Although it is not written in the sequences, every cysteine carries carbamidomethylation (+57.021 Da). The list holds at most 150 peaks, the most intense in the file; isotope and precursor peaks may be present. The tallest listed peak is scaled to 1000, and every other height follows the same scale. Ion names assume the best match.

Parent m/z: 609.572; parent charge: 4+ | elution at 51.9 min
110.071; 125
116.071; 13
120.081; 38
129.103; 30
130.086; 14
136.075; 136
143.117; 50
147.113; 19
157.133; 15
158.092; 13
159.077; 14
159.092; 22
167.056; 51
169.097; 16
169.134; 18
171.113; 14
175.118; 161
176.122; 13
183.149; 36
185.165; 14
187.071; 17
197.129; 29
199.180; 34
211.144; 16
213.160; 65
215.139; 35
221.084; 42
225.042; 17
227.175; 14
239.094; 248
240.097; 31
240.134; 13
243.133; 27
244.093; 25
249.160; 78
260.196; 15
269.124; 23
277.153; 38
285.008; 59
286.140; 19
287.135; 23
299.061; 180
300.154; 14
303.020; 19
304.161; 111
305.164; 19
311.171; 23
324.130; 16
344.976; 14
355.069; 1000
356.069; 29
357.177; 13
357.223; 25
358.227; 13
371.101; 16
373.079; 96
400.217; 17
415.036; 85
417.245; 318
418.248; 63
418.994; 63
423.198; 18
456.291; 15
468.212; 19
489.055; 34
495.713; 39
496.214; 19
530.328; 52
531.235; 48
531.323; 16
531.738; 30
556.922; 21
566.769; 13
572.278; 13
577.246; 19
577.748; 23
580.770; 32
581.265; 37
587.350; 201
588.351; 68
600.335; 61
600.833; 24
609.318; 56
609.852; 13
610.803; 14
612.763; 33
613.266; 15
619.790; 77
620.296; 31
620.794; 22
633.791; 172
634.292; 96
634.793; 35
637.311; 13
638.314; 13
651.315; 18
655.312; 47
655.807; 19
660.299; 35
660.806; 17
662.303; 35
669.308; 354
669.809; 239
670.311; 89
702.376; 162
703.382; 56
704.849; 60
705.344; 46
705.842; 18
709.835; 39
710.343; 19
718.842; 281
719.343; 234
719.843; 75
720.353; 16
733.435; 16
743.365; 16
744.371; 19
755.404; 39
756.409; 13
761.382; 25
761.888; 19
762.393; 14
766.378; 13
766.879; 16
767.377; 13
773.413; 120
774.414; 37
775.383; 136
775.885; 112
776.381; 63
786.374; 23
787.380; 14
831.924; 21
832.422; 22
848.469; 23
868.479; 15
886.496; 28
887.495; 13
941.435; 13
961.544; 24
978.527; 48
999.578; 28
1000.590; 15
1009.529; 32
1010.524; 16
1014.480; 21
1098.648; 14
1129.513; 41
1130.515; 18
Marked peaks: y1 +R (175.118), y2 +E (304.161), y3 +I (417.245), y4 +L (530.328), y5 +G (587.350), y6 +D (702.376), y7 +A (773.413), y8 +I (886.496), y9 +I (999.578), y10 +V (1098.648), b2 +IY (277.153), b5 +TGH (572.278), b7 +DV (786.374), b9 +LD (1014.480), b10 +D (1129.513), b11++ +H (633.791), b12++ +A (669.308), b13++ +V (718.842), b14++ +I (775.383), b15++ +I (831.924), y1-NH3 (158.092), y2-NH3 (287.135), y3-NH3 (400.217), y7-H2O (755.404), y8-H2O (868.479), b12-H2O++ (660.299), b13-H2O++ (709.835), b14-H2O++ (766.378), a2 (249.160), internal AV-CO (143.117), internal TG (159.077), internal AV (171.113), internal VL-CO (185.165), internal AD (187.071), internal II-CO (199.180), internal VL (213.160), internal IE-CO (215.139), internal II (227.175), internal IE (243.133), internal ADG (244.093), internal DGL (286.140), internal IAD (300.154), internal DHA (324.130), internal IADG (357.177), internal DHAV (423.198), H immonium (110.071), Y immonium (136.075), y1 isotope (176.122), y2 isotope (305.164), y3 isotope (418.248), y5 isotope (588.351), b11++ isotope (634.292), b11++ 2nd isotope (634.793), b12-H2O++ isotope (660.806), b12++ isotope (669.809), b12++ 2nd isotope (670.311), y6 isotope (703.382), b13-H2O++ isotope (710.343), b13++ isotope (719.343), b13++ 2nd isotope (719.843), y7-H2O isotope (756.409), b14-H2O++ isotope (766.879), b14-H2O++ 2nd isotope (767.377), y7 isotope (774.414), b14++ isotope (775.885), b14++ 2nd isotope (776.381), b7 isotope (787.380), b15++ isotope (832.422), y8 isotope (887.495), y9 isotope (1000.590), b10 isotope (1130.515)
Proposed peptide: IYTGHDVLDDHAVIIADGLIER
Reliability: 99%
Runners-up: n/a
Molecular formula: C108H171N29O35; Explained intensity: 56%; Cleavages seen: 16 of 21; Residues the ladder does not order: I1-Y2, T3-H5, D6-V7, L8-D9

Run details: enzyme=trypsin. Instrument used: Q Exactive. Fragmentation used: HCD.